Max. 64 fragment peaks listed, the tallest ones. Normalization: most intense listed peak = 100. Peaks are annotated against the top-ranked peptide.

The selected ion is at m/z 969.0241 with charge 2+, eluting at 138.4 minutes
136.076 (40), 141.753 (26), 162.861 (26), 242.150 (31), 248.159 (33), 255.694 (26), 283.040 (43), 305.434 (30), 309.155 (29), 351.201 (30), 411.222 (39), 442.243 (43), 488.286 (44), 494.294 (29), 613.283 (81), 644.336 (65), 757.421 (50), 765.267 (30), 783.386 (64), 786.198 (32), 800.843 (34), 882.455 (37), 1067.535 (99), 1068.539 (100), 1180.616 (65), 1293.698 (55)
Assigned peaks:
y10 iso1	1068.539
y10	1067.535
y5	613.283
y11	1180.616
b6	644.336
y7	783.386
y12	1293.698
b7	757.421
imm(Y)	136.076
y3	411.222
y8	882.455
y2	248.159
int. QL	242.150
b4-18	351.201
Shortlist:
  LPTGFQLIGQVGLSDYTK, probability 90%
Formula: C89H141N21O27
Intensity explained: 67%
Cleavages seen: 8 of 17
Source protein: Glucuronokinase with putative uridyl pyrophosphorylase (gkup, A0A671UCS4)
Precursor neutral mass: 1936.034 Da
Stretches of unproven order: L1-Q6, G9-Q10, G12-L13, S14-D15, T17-K18

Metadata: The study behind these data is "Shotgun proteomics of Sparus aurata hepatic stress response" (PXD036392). The origin of the sample is Sparus aurata. The sample was digested using trypsin. Acquisition instrument: Q Exactive.